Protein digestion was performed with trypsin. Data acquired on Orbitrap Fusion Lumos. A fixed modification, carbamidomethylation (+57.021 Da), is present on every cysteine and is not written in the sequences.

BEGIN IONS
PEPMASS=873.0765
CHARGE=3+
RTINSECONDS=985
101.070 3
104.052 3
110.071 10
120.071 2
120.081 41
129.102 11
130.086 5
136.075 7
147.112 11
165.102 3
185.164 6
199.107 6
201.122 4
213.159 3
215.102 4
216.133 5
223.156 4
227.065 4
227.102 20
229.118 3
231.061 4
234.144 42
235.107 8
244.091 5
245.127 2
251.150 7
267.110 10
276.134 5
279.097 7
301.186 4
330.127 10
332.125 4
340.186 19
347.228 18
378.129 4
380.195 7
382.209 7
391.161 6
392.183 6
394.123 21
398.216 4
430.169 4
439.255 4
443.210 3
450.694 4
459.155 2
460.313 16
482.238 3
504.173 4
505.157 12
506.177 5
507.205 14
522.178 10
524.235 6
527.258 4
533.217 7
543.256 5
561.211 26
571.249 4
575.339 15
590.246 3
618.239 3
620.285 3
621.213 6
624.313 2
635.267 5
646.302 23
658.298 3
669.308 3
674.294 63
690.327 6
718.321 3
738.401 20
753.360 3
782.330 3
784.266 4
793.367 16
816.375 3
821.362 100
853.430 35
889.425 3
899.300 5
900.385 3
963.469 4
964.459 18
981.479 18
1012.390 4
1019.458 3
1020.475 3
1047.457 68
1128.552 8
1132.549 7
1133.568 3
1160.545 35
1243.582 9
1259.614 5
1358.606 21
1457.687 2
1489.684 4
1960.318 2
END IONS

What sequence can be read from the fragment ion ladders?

In neutral form, the 3+ precursor at m/z 873.0765 has a mass of 2616.208 Da.

y ladder from the C-terminus, baseline water + proton = 19.018:
y1 147.112: +128.094 = K
y2 234.144: +87.032 = S
y3 347.228: +113.084 = L/I
y4 460.313: +113.085 = L/I
y5 575.339: +115.026 = D
y6 738.401: +163.062 = Y
y7 853.430: +115.029 = D
y8 981.479: +128.049 = Q
y9 1128.552: +147.073 = F
y10 1243.582: +115.030 = D
y11 1358.606: +115.024 = D
y12 1457.687: +99.081 = V
Final y -> MH+: 1159.53 = a stretch that the mass alone does not identify

In the b series, reading runs from the N-terminus and begins at a proton (1.007):
b 561.211: +560.204 = a stretch that the mass alone does not identify
b 674.294: +113.083 = L/I
b 821.362: +147.068 = F
b 1047.457: +226.095 = a gap that could be E + P
b 1160.545: +113.088 = L/I
b 1259.614: +99.069 = V

These steps get as far as [560.204]LF[226.095]LVDDFQDYDLLSK, leaving the gaps open. Leu and Ile weigh the same, so both are written L.

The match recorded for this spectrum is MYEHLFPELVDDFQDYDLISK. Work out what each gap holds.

MYEH accounts for the 560.204 gap (calc. 560.205).
PE accounts for the 226.095 gap (calc. 226.095).
Peptide mass: 2616.209 Da (calculated).

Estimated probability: 99%
Annotated peaks:
101.070: immonium Q
104.052: immonium M
110.071: immonium H
120.081: immonium F
129.102: y1-H2O
130.086: y1-NH3
136.075: immonium Y
147.112: y1
185.164: internal-LV-CO
199.107: internal-PE-CO
201.122: internal-IS
213.159: internal-LV
215.102: internal-VD
216.133: y2-H2O
223.156: internal-HL-CO
227.102: internal-PE
229.118: internal-DL
231.061: internal-DD
234.144: y2
244.091: internal-QD
245.127: internal-FP
251.150: internal-HL
267.110: internal-EH
276.134: internal-FQ
279.097: internal-DY
330.127: internal-VDD
340.186: internal-PEL
347.228: y3
378.129: internal-DDF
380.195: internal-EHL
391.161: internal-DFQ
392.183: internal-YDL
394.123: internal-DYD
398.216: internal-HLF
430.169: internal-YEH
439.255: internal-PELV
443.210: internal-LVDD
460.313: y4
482.238: y8-H2O^2+
507.205: internal-DYDL
522.178: internal-QDYD
524.235: b8^2+
527.258: internal-EHLF
533.217: a4
543.256: internal-YEHL
561.211: b4
575.339: y5
646.302: a5
669.308: internal-PELVDD
674.294: b5
738.401: y6
793.367: a6
821.362: b6
853.430: y7
963.469: y8-H2O
964.459: y8-NH3
981.479: y8
1019.458: a8
1047.457: b8
1128.552: y9
1132.549: a9
1160.545: b9
1243.582: y10
1259.614: b10
1358.606: y11
1457.687: y12